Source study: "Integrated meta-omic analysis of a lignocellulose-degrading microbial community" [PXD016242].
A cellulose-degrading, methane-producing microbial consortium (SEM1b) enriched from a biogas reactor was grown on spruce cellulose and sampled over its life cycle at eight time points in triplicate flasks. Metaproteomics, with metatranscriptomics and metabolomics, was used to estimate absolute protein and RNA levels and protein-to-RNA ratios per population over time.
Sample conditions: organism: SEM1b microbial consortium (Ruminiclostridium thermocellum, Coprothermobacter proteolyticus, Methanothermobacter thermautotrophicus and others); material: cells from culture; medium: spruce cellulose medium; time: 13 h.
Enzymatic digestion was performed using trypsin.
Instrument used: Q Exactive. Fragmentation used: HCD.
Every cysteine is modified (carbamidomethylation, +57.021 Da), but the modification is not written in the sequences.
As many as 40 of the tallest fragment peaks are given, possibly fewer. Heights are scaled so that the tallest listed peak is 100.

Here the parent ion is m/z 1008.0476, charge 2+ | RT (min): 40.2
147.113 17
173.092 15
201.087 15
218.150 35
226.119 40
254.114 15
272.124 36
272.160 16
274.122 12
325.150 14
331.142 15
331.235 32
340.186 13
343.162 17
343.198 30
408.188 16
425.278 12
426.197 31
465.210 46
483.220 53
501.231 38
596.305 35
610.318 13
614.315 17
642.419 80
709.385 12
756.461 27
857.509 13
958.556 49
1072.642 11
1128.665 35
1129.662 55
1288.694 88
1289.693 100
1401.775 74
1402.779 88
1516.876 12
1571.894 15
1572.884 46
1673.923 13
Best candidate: EAAATGIICGITTNPTLIAK 99%
PTMs: only the fixed ones | Calculated monoisotopic mass: 2014.0769 Da | Precursor error: +1.9 ppm | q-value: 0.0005 | Organism: Tepidanaerobacter acetatoxydans | Neutral mass: 2014.081 Da | Stretches of unproven order: E1-A2, G10-I11, P15-L17
Interpreted peaks:
147.113,y1 +K
218.150,y2 +A
331.235,y3 +I
642.419,y6 +PTL
756.461,y7 +N
857.509,y8 +T
958.556,y9 +T
1128.665,y11 +GI
1288.694,y12 +C
1401.775,y13 +I
1571.894,y15 +GI
201.087,b2 +EA
272.124,b3 +A
343.162,b4 +A
501.231,b6 +TG
614.315,b7 +I
254.114,b3-H2O
325.150,b4-H2O
426.197,b5-H2O
483.220,b6-H2O
596.305,b7-H2O
709.385,b8-H2O
173.092,a2
272.160,internal-TGI
274.122,internal-IC
331.142,internal-ICG
343.198,internal-ATGI
425.278,internal-PTLI
1289.693,y12 13C
1402.779,y13 13C